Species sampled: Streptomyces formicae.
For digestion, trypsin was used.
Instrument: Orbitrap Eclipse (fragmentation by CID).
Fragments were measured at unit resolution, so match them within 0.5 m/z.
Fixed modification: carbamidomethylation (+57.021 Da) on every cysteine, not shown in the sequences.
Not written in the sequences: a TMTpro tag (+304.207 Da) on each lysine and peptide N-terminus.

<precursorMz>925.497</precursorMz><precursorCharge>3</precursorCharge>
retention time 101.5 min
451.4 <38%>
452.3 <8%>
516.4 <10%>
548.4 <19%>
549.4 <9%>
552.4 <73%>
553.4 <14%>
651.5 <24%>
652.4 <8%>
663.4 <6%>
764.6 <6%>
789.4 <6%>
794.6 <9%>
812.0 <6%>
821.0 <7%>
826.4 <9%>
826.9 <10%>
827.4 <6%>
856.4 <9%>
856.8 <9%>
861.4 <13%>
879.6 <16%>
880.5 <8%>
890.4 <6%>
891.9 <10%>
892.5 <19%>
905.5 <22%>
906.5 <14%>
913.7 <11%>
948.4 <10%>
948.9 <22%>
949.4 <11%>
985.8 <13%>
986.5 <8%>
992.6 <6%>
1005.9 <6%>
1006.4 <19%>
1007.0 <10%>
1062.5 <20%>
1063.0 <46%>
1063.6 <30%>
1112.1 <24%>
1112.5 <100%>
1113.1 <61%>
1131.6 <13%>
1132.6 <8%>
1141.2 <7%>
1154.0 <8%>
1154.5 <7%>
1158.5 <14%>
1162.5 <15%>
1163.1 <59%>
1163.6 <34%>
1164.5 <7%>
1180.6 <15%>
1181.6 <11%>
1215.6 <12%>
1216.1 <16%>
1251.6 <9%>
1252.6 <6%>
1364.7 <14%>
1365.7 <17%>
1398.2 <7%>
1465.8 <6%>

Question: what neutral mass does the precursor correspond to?
The neutral mass is 2773.469 Da, from (m/z − 1.00728) × 3.

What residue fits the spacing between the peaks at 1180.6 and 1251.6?
The spacing comes out at 71.0. That corresponds to alanine (A), residue mass 71.0.

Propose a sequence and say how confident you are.
WTGGCTNVALTEGMIDLVTK 99%

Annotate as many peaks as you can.
mz,ion
451.4,y1
452.3,y1 13C
552.4,y2
553.4,y2 13C
651.5,y3
652.4,y3 13C
764.6,y4
826.9,b13++
879.6,y5
880.5,y5 13C
891.9,b14++
948.9,b15++
949.4,b6-H2O
992.6,y6
1006.4,b16++
1063.0,b17++
1063.6,y17++ or b7-H2O
1112.5,b18++
1163.1,b19++
1163.6,b8-NH3
1164.5,b8-NH3 13C
1180.6,b8
1181.6,b8 13C
1251.6,b9
1252.6,b9 13C
1364.7,b10
1465.8,b11

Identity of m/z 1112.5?
The peak at m/z 1112.5 belongs to b18++, i.e. the first 18 residues (WTGGCTNVALTEGMIDLV), charge 2+.